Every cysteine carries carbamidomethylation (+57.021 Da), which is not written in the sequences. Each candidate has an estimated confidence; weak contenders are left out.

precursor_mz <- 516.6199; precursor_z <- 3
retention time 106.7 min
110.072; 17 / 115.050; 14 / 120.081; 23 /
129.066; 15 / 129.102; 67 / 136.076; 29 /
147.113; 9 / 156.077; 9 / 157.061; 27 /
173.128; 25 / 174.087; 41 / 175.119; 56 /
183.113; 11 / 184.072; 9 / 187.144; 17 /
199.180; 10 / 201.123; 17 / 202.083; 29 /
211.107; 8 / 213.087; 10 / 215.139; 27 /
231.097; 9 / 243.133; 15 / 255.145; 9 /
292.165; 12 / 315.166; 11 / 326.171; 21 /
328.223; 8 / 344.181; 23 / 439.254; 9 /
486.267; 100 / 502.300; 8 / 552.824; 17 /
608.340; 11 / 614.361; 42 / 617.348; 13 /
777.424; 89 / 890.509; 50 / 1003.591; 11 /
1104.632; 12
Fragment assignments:
- y1, 175.119
- y4, 486.267
- y5, 614.361
- y6, 777.424
- y7, 890.509
- y8, 1003.591
- y8 2+, 502.300
- y9, 1104.632
- y9 2+, 552.824
- y10 2+, 617.348
- b2, 202.083
- b3, 315.166
- y10-H2O 2+, 608.340
- b2-H2O, 184.072
- a2, 174.087
- int SL-CO, 173.128
- int SL-H2O, 183.113
- int TL-CO, 187.144
- int SL, 201.123
- int ET-H2O, 213.087
- int TL, 215.139
- int ET, 231.097
- int LE, 243.133
- int YK, 292.165
- int LET-H2O, 326.171
- int TLL, 328.223
- int LET, 344.181
- imm. Y, 136.076
Candidate peptides:
1. NSLETLLYKPVDR	almost certain
PTMs: none; Calculated monoisotopic mass: 1546.8355 Da; Mass error: +1.5 ppm; Backbone bonds with an ion: 9 of 12; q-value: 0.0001; Organism: Mus musculus; Precursor neutral mass: 1546.838 Da; Residues the ladder does not order: N1-S2, P10-D12

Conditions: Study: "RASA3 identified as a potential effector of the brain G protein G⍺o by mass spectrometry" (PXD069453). The sample analysed here came from Mus musculus. Conditions of this sample: material: whole brain lysate immunoprecipitate; treatment: control IgG IP; extract: gel plug in-gel tryptic digest. The digest was prepared with trypsin. The spectra come from Q Exactive Plus, and fragmentation was by HCD.